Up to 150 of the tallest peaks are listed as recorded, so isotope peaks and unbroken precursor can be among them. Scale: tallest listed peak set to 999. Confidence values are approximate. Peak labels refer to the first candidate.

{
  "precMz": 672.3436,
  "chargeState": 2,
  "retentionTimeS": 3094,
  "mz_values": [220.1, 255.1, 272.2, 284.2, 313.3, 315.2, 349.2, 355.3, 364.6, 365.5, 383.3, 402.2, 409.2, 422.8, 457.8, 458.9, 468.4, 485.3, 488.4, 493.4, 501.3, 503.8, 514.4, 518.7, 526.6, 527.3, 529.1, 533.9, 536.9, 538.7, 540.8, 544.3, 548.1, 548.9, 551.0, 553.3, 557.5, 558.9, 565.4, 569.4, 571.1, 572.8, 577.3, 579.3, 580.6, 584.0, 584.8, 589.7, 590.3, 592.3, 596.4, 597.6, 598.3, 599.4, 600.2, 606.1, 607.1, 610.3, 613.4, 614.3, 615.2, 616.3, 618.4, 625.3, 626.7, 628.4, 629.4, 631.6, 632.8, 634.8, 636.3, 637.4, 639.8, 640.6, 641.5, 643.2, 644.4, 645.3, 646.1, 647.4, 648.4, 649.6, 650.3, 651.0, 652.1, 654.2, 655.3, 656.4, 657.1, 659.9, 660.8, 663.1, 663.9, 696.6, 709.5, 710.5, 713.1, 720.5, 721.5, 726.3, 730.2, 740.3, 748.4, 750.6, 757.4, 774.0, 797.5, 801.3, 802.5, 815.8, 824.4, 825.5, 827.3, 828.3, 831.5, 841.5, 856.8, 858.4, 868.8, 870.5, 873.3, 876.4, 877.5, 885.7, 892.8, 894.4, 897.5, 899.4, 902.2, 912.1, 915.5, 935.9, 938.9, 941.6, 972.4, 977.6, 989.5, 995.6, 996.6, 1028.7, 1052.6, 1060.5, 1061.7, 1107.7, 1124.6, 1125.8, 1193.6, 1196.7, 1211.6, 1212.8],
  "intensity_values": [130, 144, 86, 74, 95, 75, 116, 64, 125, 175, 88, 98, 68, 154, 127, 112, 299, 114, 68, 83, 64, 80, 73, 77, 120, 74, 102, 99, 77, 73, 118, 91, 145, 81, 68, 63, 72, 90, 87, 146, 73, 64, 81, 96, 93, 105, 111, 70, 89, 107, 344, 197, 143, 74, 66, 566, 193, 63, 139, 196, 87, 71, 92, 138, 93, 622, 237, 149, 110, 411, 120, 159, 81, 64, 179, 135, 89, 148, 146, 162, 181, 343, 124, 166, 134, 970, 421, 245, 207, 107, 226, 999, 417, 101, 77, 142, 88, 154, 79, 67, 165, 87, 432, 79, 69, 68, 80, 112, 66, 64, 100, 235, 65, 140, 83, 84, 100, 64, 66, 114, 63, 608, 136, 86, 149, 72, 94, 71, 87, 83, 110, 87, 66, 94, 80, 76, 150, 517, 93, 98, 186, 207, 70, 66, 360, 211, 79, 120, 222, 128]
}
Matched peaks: 220.1 (y2) | 349.2 (y3) | 748.4 (y7) | 876.4 (y8) | 989.5 (y9) | 1060.5 (y10) | 284.2 (b3) | 355.3 (b4) | 468.4 (b5) | 596.4 (b6) | 710.5 (b7) | 825.5 (b8) | 995.6 (b10) | 1124.6 (b11) | 1211.6 (b12) | 501.3 (y5-H2O) | 858.4 (y8-H2O) | 977.6 (b10-H2O) | 1107.7 (b11-NH3) | 1193.6 (b12-H2O) | 663.1 (precursor-H2O²⁺) | 877.5 (y8+i) | 996.6 (b10+i) | 1061.7 (y10+i) | 1212.8 (b12+i)
Matches:
#1 AIVALQNDGIESN (confidence 0.99)
Modifications: none; Formula: C56H94N16O22; Monoisotopic mass: 1342.6729 Da; Error: -0.2 ppm; Explained intensity: 26%; Bond coverage: 9 of 12; From protein: Precursor of the S-layer proteins (slpA, Q183M8); Position in protein: 309-321; Specificity: one end was not made by the enzyme; Stretches of unproven order: A1-V3, G9-I10

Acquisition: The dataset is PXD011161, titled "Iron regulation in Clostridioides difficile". Origin (species): Clostridioides difficile 050-P50-2011. Sample details: material: cells (cytoplasmic proteome); genotype: wild type; treatment: low iron; dose: 0.2 µM iron; time: exponential growth phase; medium: Clostridium difficile minimal medium (CDMM). Enzyme used for proteolysis: trypsin. Instrument: LTQ Orbitrap Elite; fragmentation: CID. Fragment tolerance: 0.5 m/z.